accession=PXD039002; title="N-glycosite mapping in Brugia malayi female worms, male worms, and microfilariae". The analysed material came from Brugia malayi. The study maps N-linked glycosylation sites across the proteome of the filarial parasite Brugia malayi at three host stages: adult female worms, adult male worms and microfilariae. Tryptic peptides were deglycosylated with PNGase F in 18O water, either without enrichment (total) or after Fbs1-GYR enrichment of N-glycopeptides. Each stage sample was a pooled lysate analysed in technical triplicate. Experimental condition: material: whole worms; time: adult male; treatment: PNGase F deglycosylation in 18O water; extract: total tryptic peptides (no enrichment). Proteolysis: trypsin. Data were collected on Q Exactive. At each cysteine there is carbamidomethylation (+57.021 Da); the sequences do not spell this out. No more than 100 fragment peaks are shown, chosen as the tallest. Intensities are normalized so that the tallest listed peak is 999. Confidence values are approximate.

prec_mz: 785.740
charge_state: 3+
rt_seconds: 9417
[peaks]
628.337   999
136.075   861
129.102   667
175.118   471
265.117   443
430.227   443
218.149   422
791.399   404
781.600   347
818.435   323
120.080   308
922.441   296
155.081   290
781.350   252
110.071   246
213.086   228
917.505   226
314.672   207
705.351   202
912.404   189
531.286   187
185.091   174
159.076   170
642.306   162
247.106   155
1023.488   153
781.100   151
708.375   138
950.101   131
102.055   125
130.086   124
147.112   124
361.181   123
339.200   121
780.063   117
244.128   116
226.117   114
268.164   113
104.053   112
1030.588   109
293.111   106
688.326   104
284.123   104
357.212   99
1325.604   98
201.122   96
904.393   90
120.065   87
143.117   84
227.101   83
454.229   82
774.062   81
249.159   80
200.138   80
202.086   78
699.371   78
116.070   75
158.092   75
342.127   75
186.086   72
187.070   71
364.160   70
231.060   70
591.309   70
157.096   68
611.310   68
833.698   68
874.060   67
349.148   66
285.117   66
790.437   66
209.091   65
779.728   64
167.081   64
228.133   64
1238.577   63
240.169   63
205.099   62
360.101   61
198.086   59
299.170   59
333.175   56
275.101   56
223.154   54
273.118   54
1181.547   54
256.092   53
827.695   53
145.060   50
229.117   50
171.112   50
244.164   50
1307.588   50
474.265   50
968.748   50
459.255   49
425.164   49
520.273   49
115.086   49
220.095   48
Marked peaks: 175.12 is y1 +R, 361.18 is y3 +AD, 474.27 is y4 +I, 531.29 is y5 +G, 628.34 is y6 +P, 314.67 is y6^2, 791.40 is y7 +Y, 922.44 is y8 +M, 1023.49 is y9 +T, 1181.55 is y11 +GT, 1238.58 is y12 +G, 1325.60 is y13 +S, 244.13 is b2 +KD, 357.21 is b3 +L, 520.27 is b4 +Y, 591.31 is b5 +A, 705.35 is b6 +N, 818.44 is b7 +I, 917.51 is b8 +V, 459.26 is b8^2, 1030.59 is b9 +L, 158.09 is y1-NH3, 273.12 is y2-NH3, 611.31 is y6-NH3, 1307.59 is y13-H2O, 226.12 is b2-H2O, 227.10 is b2-NH3, 339.20 is b3-H2O, 688.33 is b6-NH3, 708.38 is b14-H2O^2, 790.44 is a7, 779.73 is p-H2O^3, 780.06 is p-NH3^3, 143.12 is GI-CO internal, 145.06 is SG internal, 155.08 is PG internal, 159.08 is GT internal, 171.11 is GI internal, 186.09 is AN internal, 187.07 is AD internal, 200.14 is NI-CO internal, 201.12 is LS internal, 228.13 is NI internal, 229.12 is DL internal, 268.16 is PGI internal, 299.17 is ANI internal, 349.15 is YAN internal, 454.23 is PGIAD internal, 104.05 is imm. M, 136.08 is imm. Y
Likeliest peptide: KDLYANIVLSGGTTMYPGIADR 0.99
Calculated monoisotopic mass: 2354.1940 Da
Neutral mass: 2354.198 Da